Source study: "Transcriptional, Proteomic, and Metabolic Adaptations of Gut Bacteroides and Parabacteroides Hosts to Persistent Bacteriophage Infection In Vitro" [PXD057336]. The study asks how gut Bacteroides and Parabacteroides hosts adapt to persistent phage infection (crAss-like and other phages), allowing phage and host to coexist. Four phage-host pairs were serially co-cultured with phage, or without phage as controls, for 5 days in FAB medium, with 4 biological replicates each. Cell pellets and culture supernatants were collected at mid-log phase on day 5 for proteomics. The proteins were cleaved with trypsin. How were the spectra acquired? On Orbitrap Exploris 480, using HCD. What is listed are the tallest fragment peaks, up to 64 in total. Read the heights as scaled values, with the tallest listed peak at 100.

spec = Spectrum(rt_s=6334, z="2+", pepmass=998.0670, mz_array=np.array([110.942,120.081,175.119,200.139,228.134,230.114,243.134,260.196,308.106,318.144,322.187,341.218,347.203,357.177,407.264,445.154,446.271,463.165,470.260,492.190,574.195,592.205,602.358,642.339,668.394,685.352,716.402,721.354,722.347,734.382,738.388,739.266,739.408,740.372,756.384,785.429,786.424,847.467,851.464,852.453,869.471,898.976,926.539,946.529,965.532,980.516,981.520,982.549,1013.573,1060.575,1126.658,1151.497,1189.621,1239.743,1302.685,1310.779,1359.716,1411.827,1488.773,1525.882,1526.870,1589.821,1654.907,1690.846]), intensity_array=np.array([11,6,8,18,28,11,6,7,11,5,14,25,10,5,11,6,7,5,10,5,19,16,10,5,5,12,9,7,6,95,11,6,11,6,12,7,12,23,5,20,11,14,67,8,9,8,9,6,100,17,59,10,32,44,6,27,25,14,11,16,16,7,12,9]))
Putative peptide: NLLENTALLSPINGVVTAR, probability 99%
Calculated monoisotopic mass: 1994.1160 Da
Error: +1.7 ppm
Intensity explained: 51%
Cleavages seen: 14 of 18
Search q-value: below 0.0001
Measured neutral mass: 1994.119 Da
Order taken from the database: N1-L2, P11-I12, G14-V15, T17-A18
Assigned peaks: y1 at 175.119 | a2 at 200.139 | b2 at 228.134 | internal LE at 243.134 | b3 at 341.218 | y3 at 347.203 | internal LEN at 357.177 | y4 at 446.271 | b4 at 470.260 | y6 at 602.358 | b6 at 685.352 | y7 at 716.402 | b7 at 756.384 | b8-H2O at 851.464 | b8-NH3 at 852.453 | b8 at 869.471 | y9 at 926.539 | b9-NH3 at 965.532 | b9 at 982.549 | y10 at 1013.573 | y11 at 1126.658 | y12 at 1239.743 | y13 at 1310.779 | y14 at 1411.827 | y16 at 1654.907